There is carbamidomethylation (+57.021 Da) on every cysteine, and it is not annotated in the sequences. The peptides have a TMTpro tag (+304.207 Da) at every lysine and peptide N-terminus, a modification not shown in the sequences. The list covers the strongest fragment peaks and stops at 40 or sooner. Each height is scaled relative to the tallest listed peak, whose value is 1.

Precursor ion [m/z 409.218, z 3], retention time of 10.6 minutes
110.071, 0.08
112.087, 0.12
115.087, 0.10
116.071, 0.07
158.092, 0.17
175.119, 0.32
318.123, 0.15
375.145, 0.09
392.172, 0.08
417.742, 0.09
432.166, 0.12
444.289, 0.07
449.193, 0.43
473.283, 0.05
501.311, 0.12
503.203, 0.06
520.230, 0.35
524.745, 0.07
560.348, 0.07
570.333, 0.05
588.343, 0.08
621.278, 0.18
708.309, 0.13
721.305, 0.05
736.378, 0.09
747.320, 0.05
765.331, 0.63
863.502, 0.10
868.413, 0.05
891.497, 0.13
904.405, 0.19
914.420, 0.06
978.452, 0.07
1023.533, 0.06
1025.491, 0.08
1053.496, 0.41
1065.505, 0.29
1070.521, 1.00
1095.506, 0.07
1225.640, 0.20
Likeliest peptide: RGSTAGGCR (confidence 0.99)
Calculated mass: 1224.6318 Da; Explained intensity: 55%; Bond coverage: 8 of 8; Observed mass: 1224.632 Da; Order taken from the database: none
Annotation: 112.09 Imm-R-NH3, 158.09 y1-NH3, 175.12 y1, 318.12 y2-NH3, 375.15 y3-NH3, 392.17 y3, 417.74 b6^2+, 432.17 y4-NH3, 449.19 y4, 501.31 b2-NH3, 503.20 y5-NH3, 520.23 y5, 588.34 b3-NH3, 621.28 y6, 708.31 y7, 747.32 y8-H2O, 765.33 y8, 863.50 a7, 891.50 b7, 1225.64 parent

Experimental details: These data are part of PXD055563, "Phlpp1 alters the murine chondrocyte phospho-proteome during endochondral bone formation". Source species: Mus musculus. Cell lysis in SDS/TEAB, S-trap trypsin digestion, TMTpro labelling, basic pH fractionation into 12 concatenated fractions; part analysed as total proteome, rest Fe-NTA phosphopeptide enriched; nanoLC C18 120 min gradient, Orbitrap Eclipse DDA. Conditions of this sample: material: chondrocytes; extract: total protein (unenriched); fraction: 05. The peptides come from proteins digested with trypsin.